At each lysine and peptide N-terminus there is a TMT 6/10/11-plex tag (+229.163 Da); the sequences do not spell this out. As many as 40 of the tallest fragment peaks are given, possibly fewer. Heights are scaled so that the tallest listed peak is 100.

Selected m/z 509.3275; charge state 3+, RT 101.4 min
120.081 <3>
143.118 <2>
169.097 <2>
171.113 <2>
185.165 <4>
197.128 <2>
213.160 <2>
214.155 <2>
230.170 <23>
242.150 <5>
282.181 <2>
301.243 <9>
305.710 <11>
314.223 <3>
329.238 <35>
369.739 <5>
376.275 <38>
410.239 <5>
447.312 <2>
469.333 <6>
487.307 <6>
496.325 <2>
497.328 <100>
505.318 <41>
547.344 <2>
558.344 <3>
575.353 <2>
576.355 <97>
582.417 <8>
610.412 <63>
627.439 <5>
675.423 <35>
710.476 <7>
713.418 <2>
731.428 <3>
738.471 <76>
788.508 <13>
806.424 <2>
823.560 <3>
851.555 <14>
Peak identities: internal VA-CO = 143.118, internal PA = 169.097, internal VA = 171.113, internal LV-CO = 185.165, internal LV = 213.160, internal LQ-CO = 214.155, whole tag = 230.170, internal LQ = 242.150, internal PAL = 282.181, a1 = 301.243, b1 = 329.238, y1 = 376.275, internal PALQ = 410.239, a3 = 469.333, y2-H2O = 487.307, b3 = 497.328, y2 = 505.318, y3-H2O = 558.344, y3 = 576.355, a4 = 582.417, b4 = 610.412, y4 = 675.423, a5 = 710.476, b5 = 738.471, y5 = 788.508, a6 = 823.560, b6 = 851.555
ID: VPALQLVAEK, high, 99%
Mods: only the fixed ones
Elemental formula: C65[13C]8H126N14[15N]2O18
Monoisotopic mass: 1524.9645 Da
Mass error: -2.5 ppm
Bond coverage: 8 of 9
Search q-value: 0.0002
Taxon: Drosophila melanogaster
Precursor neutral mass: 1524.961 Da
Order taken from the database: P2-A3

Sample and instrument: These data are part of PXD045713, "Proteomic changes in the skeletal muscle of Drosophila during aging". The biological source of the sample is Drosophila melanogaster. Sample details: run type: fraction series; strain: w1118; material: thorax (skeletal muscle), male; mixed conditions: age 1 week and 8 weeks; fraction: 8. The enzyme used for digestion was trypsin. Mass spectrometer: Orbitrap Fusion. Fragmentation method: HCD.